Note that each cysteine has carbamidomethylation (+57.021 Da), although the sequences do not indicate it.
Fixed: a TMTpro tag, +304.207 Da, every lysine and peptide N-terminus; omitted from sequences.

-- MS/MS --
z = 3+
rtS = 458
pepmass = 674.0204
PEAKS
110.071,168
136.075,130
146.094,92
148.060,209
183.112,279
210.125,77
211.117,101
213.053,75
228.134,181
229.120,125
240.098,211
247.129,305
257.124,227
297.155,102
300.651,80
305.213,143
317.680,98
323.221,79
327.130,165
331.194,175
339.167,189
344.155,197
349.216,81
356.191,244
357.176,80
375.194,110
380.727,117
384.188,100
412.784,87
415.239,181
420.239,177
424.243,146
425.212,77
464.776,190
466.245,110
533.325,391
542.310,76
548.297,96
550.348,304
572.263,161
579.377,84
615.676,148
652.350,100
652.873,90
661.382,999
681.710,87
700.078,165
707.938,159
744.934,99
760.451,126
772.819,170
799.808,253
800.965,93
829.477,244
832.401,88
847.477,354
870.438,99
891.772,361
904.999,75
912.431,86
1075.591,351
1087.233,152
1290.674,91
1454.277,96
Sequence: DLQVSVESQQVQQVE (confidence 0.99)
PTMs: only the fixed ones | Formula: C79[13C]7H143N21[15N]2O32 | Theoretical neutral mass: 2019.0445 Da | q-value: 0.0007 | Specificity: one end was not made by the enzyme | Order not shown by the fragments: V6-E7, S8-Q9, Q10-Q13
Peak identities: 148.060 -> y1, 247.129 -> y2, 420.239 -> b1, 533.325 -> b2, 661.382 -> b3, 760.451 -> b4, 847.477 -> b5, 1075.591 -> b7, 1290.674 -> b9, 229.120 -> y2-18, 357.176 -> y3-18, 829.477 -> b5-18, 344.155 -> internal SQQ, 356.191 -> internal QQV, 305.213 -> intact tag

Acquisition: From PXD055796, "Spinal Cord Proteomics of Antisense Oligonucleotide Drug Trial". The sample comes from Homo sapiens. For digestion, trypsin was used. Peptides were fragmented with HCD and the spectra were recorded on Orbitrap Astral.